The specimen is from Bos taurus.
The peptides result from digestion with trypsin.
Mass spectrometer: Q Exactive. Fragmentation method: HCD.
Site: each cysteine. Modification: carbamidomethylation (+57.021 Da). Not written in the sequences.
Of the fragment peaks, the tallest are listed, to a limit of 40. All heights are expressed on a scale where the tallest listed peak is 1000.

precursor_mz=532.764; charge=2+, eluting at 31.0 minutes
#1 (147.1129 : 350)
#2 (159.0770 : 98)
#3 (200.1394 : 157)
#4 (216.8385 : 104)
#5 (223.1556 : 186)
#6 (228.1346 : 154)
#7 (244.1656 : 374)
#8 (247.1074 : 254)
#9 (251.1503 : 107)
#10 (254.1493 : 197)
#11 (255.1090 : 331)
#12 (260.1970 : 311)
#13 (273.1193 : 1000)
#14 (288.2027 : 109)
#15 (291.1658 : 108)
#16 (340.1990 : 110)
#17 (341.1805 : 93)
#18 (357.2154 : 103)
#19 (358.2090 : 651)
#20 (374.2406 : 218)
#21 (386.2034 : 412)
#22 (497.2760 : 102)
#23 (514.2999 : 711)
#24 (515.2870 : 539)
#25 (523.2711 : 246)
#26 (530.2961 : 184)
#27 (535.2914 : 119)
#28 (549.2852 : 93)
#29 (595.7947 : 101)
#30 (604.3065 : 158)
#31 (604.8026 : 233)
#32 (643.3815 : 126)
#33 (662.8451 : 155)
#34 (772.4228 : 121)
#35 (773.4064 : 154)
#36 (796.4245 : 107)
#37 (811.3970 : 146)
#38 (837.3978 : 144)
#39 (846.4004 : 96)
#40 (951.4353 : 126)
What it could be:
1. INGNMGLAM(ox)K	85%
2. INGNM(ox)GLAMK	5%
Positional isomers that this scan does not fully resolve.
Monoisotopic mass: 1063.5154 Da | Intensity explained: 12% | Bonds covered: 4 of 9 | Protein: Sterol carrier protein 2 (SCP2, P07857) | Position in protein: 521-530 | Measured neutral mass: 1063.513 Da
Annotation for the first candidate: y1 at 147.1129 | a2 at 200.1394 | b2 at 228.1346 | y8 at 837.3978 | y9 at 951.4353 | y5 at 535.2914